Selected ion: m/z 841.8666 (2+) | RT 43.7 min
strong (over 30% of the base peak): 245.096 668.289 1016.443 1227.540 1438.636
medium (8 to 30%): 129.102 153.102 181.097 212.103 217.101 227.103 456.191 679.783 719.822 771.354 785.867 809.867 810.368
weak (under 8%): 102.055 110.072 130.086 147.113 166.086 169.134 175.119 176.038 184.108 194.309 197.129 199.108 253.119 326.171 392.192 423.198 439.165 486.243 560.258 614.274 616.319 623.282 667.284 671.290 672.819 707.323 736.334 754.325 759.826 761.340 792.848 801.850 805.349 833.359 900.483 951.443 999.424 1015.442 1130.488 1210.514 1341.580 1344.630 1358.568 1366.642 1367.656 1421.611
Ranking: {"PM[+15.9949]PNPNPNHPSSSGSF": "high"}
Elemental formula: C71H103N21O25S
Mass error: +1.9 ppm
Matched intensity: 69%
Cleavages seen: 9 of 15
Organism: Homo sapiens
Labelled peaks:
immonium H: 110.072
y1: 166.086
b2-CH4SO: 181.097
internal-PN-CO: 184.108
internal-PN: 212.103
a2: 217.101
b2: 245.096
y2: 253.119
b4-CH4SO: 392.192
internal-PNPN: 423.198
b4-NH3: 439.165
b4: 456.191
internal-PNPNH: 560.258
y12²⁺: 614.274
b6: 667.284
y7: 668.289
y13²⁺: 671.290
y14²⁺: 719.822
y8: 805.349
precursor-CH4SO²⁺: 809.867
precursor-CH4SO²⁺ M+1: 810.368
precursor-NH3²⁺: 833.359
b9-CH4SO: 951.443
y10-NH3: 999.424
b9: 1015.442
y10: 1016.443
y11: 1130.488
y12-NH3: 1210.514
y12: 1227.540
y13: 1341.580
y14-NH3: 1421.611
y14: 1438.636

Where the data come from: Derived from Homo sapiens. Conditions of this sample: material: saliva; clinical group: healthy; fraction: 4. Fragmentation used: HCD.